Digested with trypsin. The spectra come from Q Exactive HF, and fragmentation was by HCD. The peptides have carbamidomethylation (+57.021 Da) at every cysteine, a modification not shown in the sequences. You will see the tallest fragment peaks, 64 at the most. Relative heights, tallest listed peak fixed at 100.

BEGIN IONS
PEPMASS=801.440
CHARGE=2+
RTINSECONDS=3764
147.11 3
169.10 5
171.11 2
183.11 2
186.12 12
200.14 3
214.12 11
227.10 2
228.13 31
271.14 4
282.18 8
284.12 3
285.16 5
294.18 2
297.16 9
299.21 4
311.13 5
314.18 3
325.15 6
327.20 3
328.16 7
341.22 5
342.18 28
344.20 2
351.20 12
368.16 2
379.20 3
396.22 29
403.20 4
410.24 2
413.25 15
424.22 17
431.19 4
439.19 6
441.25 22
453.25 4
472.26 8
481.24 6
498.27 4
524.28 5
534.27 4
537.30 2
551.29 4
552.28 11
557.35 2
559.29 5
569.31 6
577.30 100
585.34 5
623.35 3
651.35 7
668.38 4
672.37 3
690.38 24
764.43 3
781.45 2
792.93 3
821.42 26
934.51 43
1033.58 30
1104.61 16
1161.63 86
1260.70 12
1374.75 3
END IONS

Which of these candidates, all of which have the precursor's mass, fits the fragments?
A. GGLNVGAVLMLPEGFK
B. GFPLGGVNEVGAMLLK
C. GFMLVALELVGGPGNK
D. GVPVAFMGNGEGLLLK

A, i.e. GGLNVGAVLMLPEGFK. b and y ions that find a matching peak: 19 for A, 3 for B, 2 for C and 1 for D.

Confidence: very high, 99%
Explained peaks:
* 147.11 = y1
* 171.11 = GL internal
* 186.12 = NV-28 internal
* 200.14 = a3
* 214.12 = NV internal
* 227.10 = PE internal
* 228.13 = b3
* 271.14 = NVG internal
* 284.12 = PEG internal
* 285.16 = GLN internal
* 294.18 = y2
* 314.18 = a4
* 325.15 = b4-17
* 327.20 = LNV internal
* 341.22 = GAVL internal
* 342.18 = b4
* 344.20 = VLM internal
* 351.20 = y3
* 413.25 = a5
* 424.22 = b5-17
* 431.19 = PEGF internal
* 441.25 = b5
* 481.24 = b6-17
* 498.27 = b6
* 551.29 = b7-18
* 552.28 = b7-17
* 559.29 = y5-18
* 569.31 = b7
* 577.30 = y5
* 651.35 = b8-17
* 668.38 = b8
* 672.37 = y6-18
* 690.38 = y6
* 764.43 = b9-17
* 781.45 = b9
* 792.93 = p-17^2
* 821.42 = y7
* 934.51 = y8
* 1033.58 = y9
* 1104.61 = y10
* 1161.63 = y11
* 1260.70 = y12
* 1374.75 = y13